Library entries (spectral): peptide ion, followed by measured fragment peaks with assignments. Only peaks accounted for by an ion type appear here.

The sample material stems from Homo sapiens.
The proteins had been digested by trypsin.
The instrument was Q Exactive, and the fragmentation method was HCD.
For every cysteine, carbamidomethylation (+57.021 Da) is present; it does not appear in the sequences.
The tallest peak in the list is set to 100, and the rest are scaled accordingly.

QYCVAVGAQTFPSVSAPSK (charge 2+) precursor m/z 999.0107
-----
1. (1375.735, 38) <y14>
2. (1276.669, 100) <y13>
3. (1207.582, 17) <b11-H2O>
4. (1020.555, 21) <y10>
5. (990.483, 22) <p-NH3++>
6. (919.501, 19) <y9>
7. (772.430, 63) <y8>
8. (622.274, 17) <b5>
9. (605.245, 26) <b5-NH3>
10. (604.264, 16) <b5-H2O>
11. (534.209, 32) <b4-NH3>
12. (489.274, 22) <y5>
13. (452.159, 23) <b3>
14. (435.138, 34) <b3-NH3>
15. (292.133, 16) <b2>
16. (264.137, 15) <a2>
-----
Match probability: 0.99

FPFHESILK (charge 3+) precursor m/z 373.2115
-----
1. (726.419, 7) <y6>
2. (485.777, 8) <y8++>
3. (437.254, 7) <y7++>
4. (363.715, 6) <y6++>
5. (324.184, 4) <y8+++>
6. (260.200, 13) <y2>
7. (245.131, 4) <b2>
8. (227.178, 5) <IL internal>
9. (217.135, 13) <a2>
10. (201.126, 4) <SI internal>
11. (199.183, 9) <IL-CO internal>
12. (147.114, 51) <y1>
13. (130.088, 16) <y1-NH3>
14. (129.104, 26) <y1-H2O>
15. (120.082, 100) <F immonium>
16. (110.074, 10) <H immonium>
17. (102.056, 5) <E immonium>
18. (86.097, 83) <L/I immonium>
19. (84.082, 16) <K-NH3 immonium>
20. (84.045, 4) <E-H2O immonium>
-----
Match probability: 0.99

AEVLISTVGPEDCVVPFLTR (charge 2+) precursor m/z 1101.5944
-----
1. (1676.806, 33) <y15>
2. (1589.778, 12) <y14>
3. (1488.742, 19) <y13>
4. (1389.672, 100) <y12>
5. (1332.651, 42) <y11>
6. (1106.572, 5) <y9>
7. (991.552, 11) <y8>
8. (795.474, 6) <b8-H2O>
9. (732.452, 7) <y6>
10. (696.400, 5) <b7-H2O>
11. (633.379, 43) <y5>
12. (595.362, 5) <b6-H2O>
13. (526.331, 14) <b5>
14. (413.245, 28) <b4>
15. (300.159, 31) <b3>
16. (276.169, 4) <y2>
17. (213.163, 4) <VL internal>
18. (201.089, 9) <b2>
-----
Match probability: 0.99